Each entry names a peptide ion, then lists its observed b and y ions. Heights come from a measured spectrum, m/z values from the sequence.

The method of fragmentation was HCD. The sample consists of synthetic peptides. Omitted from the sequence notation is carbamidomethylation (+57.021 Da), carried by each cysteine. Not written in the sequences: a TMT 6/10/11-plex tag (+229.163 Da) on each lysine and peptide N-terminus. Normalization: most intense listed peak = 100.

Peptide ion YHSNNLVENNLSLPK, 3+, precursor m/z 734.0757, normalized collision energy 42
237.168 4 y(2)++
265.650 8 b(2)++
309.166 7 b(3)++
366.187 25 b(4)++
376.276 22 y(1)+
393.234 12 b(1)+
423.209 100 b(5)++
473.328 90 y(2)+
479.751 28 b(6)++
529.285 3 b(7)++
530.292 14 b(2)+
586.413 5 y(3)+
593.806 2 b(8)++
617.324 4 b(3)+
673.445 9 y(4)+
731.367 4 b(4)+
786.529 1 y(5)+
845.410 9 b(5)+
958.494 5 b(6)+
1057.563 2 b(7)+

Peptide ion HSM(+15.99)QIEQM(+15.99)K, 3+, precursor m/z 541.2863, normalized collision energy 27
262.159 7 y(2)++
301.152 6 b(3)++
326.189 14 y(3)++
365.181 100 b(4)++
376.276 33 y(1)+
390.710 6 y(4)++
421.723 52 b(5)++
447.252 6 y(5)++
486.245 63 b(6)++
523.311 36 y(2)+
550.274 33 b(7)++
601.297 12 b(3)+
623.792 7 b(8)++
651.370 42 y(3)+
729.355 20 b(4)+
780.412 50 y(4)+
842.439 15 b(5)+
893.496 5 y(5)+
971.482 12 b(6)+

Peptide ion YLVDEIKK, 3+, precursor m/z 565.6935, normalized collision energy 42
367.270 4 y(2)++
376.276 63 y(1)+
393.234 100 b(1)+
423.812 23 y(3)++
488.334 62 y(4)++
506.318 59 b(2)+
545.847 18 y(5)++
595.381 25 y(6)++
605.386 26 b(3)+
651.924 25 y(7)++
660.402 9 b(7)++
720.413 69 b(4)+
846.618 4 y(3)+
849.456 38 b(5)+
962.540 13 b(6)+
1090.687 11 y(5)+
1189.756 6 y(6)+

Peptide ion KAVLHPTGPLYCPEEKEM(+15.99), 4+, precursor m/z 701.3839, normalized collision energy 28
166.053 20 y(1)+
295.096 9 y(2)+
379.270 2 b(3)++
402.597 3 b(7)+++
421.604 16 b(8)+++
435.812 5 b(4)++
453.955 17 b(9)+++
491.650 92 b(10)+++
504.249 100 y(6)++
504.342 43 b(5)++
546.004 68 b(11)+++
552.868 2 b(6)++
584.265 29 y(7)++
599.348 56 b(12)+++
603.392 17 b(7)++
631.903 22 b(8)++
652.354 20 y(3)+
674.713 9 b(14)+++
717.727 3 b(15)+++
736.971 51 b(10)++
781.396 20 y(4)+
818.503 66 b(11)++
836.813 12 b(16)+++
870.618 3 b(4)+
879.827 5 b(17)+++
898.518 29 b(12)++
910.439 6 y(5)+
1007.492 71 y(6)+
1007.677 7 b(5)+
1167.522 9 y(7)+
1330.586 3 y(8)+

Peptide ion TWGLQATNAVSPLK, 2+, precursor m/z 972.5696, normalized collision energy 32
331.218 38 b(1)+
376.276 61 y(1)+
489.360 3 y(2)+
517.297 23 b(2)+
574.319 29 b(3)+
586.413 100 y(3)+
673.445 82 y(4)+
687.403 32 b(4)+
772.513 19 y(5)+
807.464 2 y(13)++
815.461 38 b(5)+
843.550 14 y(6)+
886.498 22 b(6)+
957.593 14 y(7)+
987.546 12 b(7)+
1058.641 16 y(8)+
1101.589 14 b(8)+
1129.678 15 y(9)+
1172.626 20 b(9)+
1257.736 9 y(10)+
1271.695 22 b(10)+
1358.727 16 b(11)+
1370.820 3 y(11)+
1427.842 7 y(12)+
1568.863 3 b(13)+
1613.921 5 y(13)+

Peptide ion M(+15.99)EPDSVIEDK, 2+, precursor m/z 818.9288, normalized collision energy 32
376.276 100 y(1)+
377.206 14 b(1)+
491.303 28 y(2)+
506.248 25 b(2)+
620.345 23 y(3)+
718.328 15 b(4)+
733.429 22 y(4)+
805.360 4 b(5)+
832.498 9 y(5)+
904.428 6 b(6)+
919.530 46 y(6)+
1017.512 5 b(7)+
1034.557 4 y(7)+
1131.609 59 y(8)+
1146.555 3 b(8)+
1260.652 11 y(9)+
1261.582 16 b(9)+

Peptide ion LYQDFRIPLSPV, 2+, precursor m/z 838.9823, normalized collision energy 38
118.086 1 y(1)+
215.139 87 y(2)+
302.171 27 y(3)+
343.254 59 b(1)+
506.318 24 b(2)+
512.308 13 y(5)+
526.790 49 b(6)++
583.332 8 b(7)++
625.392 4 y(6)+
631.858 7 b(8)++
634.376 16 b(3)+
688.400 12 b(9)++
731.916 17 b(10)++
749.403 100 b(4)+
780.443 3 b(11)++
781.493 4 y(7)+
896.472 8 b(5)+
928.561 93 y(8)+
1043.588 6 y(9)+
1052.573 6 b(6)+
1165.657 2 b(7)+
1171.647 8 y(10)+
1334.710 21 y(11)+
1375.794 3 b(9)+
1462.826 4 b(10)+